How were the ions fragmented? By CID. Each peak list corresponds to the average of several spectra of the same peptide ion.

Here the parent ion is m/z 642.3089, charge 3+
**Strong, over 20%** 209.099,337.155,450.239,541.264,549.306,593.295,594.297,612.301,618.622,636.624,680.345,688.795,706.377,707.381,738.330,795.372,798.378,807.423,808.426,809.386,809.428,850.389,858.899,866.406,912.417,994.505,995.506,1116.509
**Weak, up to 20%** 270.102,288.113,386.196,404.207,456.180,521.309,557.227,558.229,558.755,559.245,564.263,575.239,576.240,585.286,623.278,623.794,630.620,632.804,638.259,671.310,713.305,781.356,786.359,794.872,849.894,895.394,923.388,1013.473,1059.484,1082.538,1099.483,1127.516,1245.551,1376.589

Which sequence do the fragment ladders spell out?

The neutral mass calculated from the precursor m/z 642.3089 and charge 3+ is 1923.905 Da.

In the y series, reading runs from the C-terminus and begins at water plus a proton (19.018):
y ion 404.207: +385.189 = a gap, left open
y ion 541.264: +137.057 = H
y ion 612.301: +71.037 = A
y ion 798.378: +186.077 = W
y ion 912.417: +114.039 = N
y ion 1059.484: +147.067 = F
y ion 1116.509: +57.025 = G
y ion 1245.551: +129.042 = E
y ion 1376.589: +131.038 = M
Beyond the last y ion, up to the whole peptide (MH+): 548.32 = a gap, left open

b-ion ladder, read starting at the N-terminus, from a single proton (1.007):
b2 209.099: +208.092 = a gap that could be A + H
b3 337.155: +128.056 = Q
b4 450.239: +113.084 = L/I
b5 549.306: +99.067 = V
b6 680.345: +131.039 = M
b7 809.386: +129.041 = E
b8 866.406: +57.020 = G
b9 1013.473: +147.067 = F
b10 1127.516: +114.043 = N

Reading, N- to C-terminus: [208.092 Da]QLVMEGFNWAH[385.189 Da] (unresolved stretches are given as masses). Leu and Ile weigh the same, so both are written L.

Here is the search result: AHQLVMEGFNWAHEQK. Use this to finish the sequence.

The gap of 208.092 is AH, calculated 208.096.
The gap of 385.189 is EQK, calculated 385.196.
Total: 1923.905 Da calculated, 1923.905 Da from the precursor.

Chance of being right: 0.99
Fragment ions: {"404.207": "y3", "541.264": "y4", "612.301": "y5", "798.378": "y6", "912.417": "y7", "1059.484": "y8", "1116.509": "y9", "558.755": "y9²⁺", "1245.551": "y10", "623.278": "y10²⁺", "1376.589": "y11", "688.795": "y11²⁺", "738.330": "y12²⁺", "794.872": "y13²⁺", "858.899": "y14²⁺", "618.622": "y15³⁺", "209.099": "b2", "337.155": "b3", "450.239": "b4", "549.306": "b5", "680.345": "b6", "809.386": "b7", "866.406": "b8", "1013.473": "b9", "1127.516": "b10", "564.263": "b10²⁺", "386.196": "y3-H2O", "781.356": "y6-NH3", "895.394": "y7-NH3", "1099.483": "y9-NH3", "786.359": "y13-NH3²⁺", "849.894": "y14-H2O²⁺", "850.389": "y14-NH3²⁺", "521.309": "a5", "636.624": "parent-NH3³⁺", "795.372": "y13²⁺ 13C"}